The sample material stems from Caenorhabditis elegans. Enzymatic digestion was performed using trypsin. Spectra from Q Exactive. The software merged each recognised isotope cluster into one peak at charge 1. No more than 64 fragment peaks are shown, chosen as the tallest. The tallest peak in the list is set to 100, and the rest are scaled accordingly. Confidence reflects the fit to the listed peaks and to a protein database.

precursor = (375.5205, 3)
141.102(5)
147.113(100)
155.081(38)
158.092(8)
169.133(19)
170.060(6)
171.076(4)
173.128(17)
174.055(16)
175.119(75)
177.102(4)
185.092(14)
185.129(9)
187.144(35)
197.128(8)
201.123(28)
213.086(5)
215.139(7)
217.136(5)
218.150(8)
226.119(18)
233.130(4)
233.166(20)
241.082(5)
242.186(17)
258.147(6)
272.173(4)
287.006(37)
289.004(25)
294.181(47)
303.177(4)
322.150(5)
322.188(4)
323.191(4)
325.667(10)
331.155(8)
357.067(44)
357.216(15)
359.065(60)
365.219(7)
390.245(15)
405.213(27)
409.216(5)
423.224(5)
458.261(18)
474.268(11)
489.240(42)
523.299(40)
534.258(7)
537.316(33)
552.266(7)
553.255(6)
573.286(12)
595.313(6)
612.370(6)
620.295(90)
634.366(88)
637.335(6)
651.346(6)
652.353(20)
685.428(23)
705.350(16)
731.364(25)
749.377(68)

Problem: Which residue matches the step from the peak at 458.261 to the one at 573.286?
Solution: The gap is 115.025, which matches aspartate (D), residue mass 115.027.

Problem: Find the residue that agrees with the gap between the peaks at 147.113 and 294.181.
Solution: The spacing comes out at 147.068. That corresponds to phenylalanine (F), residue mass 147.068.

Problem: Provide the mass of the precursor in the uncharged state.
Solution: 1123.540 Da. Working: subtract the proton mass 1.00728 from the m/z, then multiply by 3.

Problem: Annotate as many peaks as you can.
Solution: y1 147.113 | y2 294.181 | y3-H2O 405.213 | b4 458.261 | b2 242.186 | b5 573.286 | y4-H2O 534.258 | y4 552.266 | y3 423.224

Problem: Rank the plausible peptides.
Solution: KLTDDEEFK (secure, 99%)

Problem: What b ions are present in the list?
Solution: b2, b4 and b5.

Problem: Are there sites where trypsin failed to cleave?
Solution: Missed after K1; count 1.

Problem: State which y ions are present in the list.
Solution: y1, y2, y3 and y4.

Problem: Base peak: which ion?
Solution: m/z 147.113 is labelled y1, which refers to the last residue (K), charge 1+.